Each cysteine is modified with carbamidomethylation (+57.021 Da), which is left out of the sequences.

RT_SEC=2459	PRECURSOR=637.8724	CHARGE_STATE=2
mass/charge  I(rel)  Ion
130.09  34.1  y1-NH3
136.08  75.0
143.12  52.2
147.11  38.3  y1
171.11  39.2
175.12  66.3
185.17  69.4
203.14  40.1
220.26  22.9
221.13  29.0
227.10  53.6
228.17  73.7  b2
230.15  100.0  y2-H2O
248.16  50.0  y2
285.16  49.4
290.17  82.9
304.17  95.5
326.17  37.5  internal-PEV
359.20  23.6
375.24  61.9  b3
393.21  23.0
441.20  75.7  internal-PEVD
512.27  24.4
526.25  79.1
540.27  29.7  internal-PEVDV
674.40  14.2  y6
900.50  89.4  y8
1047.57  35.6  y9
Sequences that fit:
- VKFPEVDVLTK [99%]
Modified residues: none; Molecular formula: C60H99N13O17; Error: +1.6 ppm; Cleavages seen: 5 of 10; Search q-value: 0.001; Residues the ladder does not order: V1-K2, P4-E5, V6-L9

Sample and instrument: The sample originates from Equus caballus. Proteins were digested with trypsin. Measured on Q Exactive.